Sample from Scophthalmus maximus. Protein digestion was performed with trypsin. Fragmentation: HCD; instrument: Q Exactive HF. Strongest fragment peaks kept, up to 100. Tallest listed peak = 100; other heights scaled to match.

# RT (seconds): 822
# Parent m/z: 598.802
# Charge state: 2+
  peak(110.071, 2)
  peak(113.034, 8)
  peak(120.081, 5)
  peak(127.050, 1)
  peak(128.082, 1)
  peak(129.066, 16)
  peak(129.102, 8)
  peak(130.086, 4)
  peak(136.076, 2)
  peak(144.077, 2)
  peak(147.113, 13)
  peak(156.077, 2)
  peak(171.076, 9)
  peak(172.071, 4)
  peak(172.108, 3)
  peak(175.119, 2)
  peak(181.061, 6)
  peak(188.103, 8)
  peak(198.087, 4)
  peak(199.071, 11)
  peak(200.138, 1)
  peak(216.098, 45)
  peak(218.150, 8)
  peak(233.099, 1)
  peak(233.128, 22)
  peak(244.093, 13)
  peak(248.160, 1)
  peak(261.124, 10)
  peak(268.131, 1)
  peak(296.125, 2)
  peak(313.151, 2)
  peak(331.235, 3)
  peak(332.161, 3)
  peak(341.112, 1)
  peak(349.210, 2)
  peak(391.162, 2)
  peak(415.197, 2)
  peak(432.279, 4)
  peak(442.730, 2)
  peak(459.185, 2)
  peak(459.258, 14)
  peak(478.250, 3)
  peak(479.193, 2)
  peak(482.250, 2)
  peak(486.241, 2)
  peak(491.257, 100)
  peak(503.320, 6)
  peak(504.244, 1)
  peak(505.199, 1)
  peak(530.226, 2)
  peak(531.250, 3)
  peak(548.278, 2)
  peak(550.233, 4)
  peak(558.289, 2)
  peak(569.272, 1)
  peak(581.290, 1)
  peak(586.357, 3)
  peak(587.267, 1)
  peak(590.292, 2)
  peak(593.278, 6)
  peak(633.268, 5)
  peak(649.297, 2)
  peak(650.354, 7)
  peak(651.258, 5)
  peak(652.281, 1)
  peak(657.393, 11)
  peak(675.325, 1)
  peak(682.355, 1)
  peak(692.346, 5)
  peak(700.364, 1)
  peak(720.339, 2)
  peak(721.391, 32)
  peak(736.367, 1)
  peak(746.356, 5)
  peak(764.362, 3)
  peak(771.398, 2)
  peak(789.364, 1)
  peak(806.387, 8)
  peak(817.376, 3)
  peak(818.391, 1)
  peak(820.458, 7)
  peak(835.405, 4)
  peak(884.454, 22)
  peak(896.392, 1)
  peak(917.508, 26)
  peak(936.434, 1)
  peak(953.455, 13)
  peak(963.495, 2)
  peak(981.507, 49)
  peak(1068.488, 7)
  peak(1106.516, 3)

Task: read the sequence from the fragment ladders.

The precursor at m/z 598.802, charge 2+, has a neutral mass of 1195.589 Da.

From a start of water plus a proton (19.018), the y ions read from the C-terminal end:
y1 147.113: +128.095 = K
y2 218.150: +71.037 = A
y3 331.235: +113.085 = L/I
y4 432.279: +101.044 = T
y5 503.320: +71.041 = A
y6 650.354: +147.034 = M(+15.99)
y7 721.391: +71.037 = A
y8 884.454: +163.063 = Y
y9 981.507: +97.053 = P
Interval from the last y ion to the full peptide (MH+): 215.09 = maybe N + T, or Q + S; order not shown

b ladder, read from the N-terminal end, beginning with a proton (1.007):
b2 216.098: +215.091 = maybe N + T, or Q + S; order not shown
b3 313.151: +97.053 = P

That gives (215.091 Da)PYAM[Oxidation]ATLAK; these steps do not settle the rest. Read L as L or I.

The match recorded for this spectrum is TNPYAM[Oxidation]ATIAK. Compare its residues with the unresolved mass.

TN weighs 215.091, for the gap of 215.091.
Total: 1195.591 Da calculated, 1195.589 Da from the precursor.

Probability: 99%
Ion assignments:
mz,ion
147.113,y_1
218.150,y_2
331.235,y_3
432.279,y_4
503.320,y_5
650.354,y_6
721.391,y_7
884.454,y_8
442.730,y_8²⁺
981.507,y_9
491.257,y_9²⁺
548.278,y_10²⁺
216.098,b_2
313.151,b_3
129.102,y_1-H2O
130.086,y_1-NH3
200.138,y_2-H2O
586.357,y_6-CH4SO
657.393,y_7-CH4SO
820.458,y_8-CH4SO
917.508,y_9-CH4SO
963.495,y_9-H2O
459.258,y_9-CH4SO²⁺
482.250,y_9-H2O²⁺
198.087,b_2-H2O
199.071,b_2-NH3
296.125,b_3-NH3
459.185,b_4-NH3
530.226,b_5-NH3
188.103,a_2
590.292,parent-NH3²⁺
233.128,int. PY-CO
261.124,int. PY
332.161,int. PYA
391.162,int. AM[Oxidation]AT
479.193,int. PYAM[Oxidation]
550.233,int. PYAM[Oxidation]A
136.076,imm. Y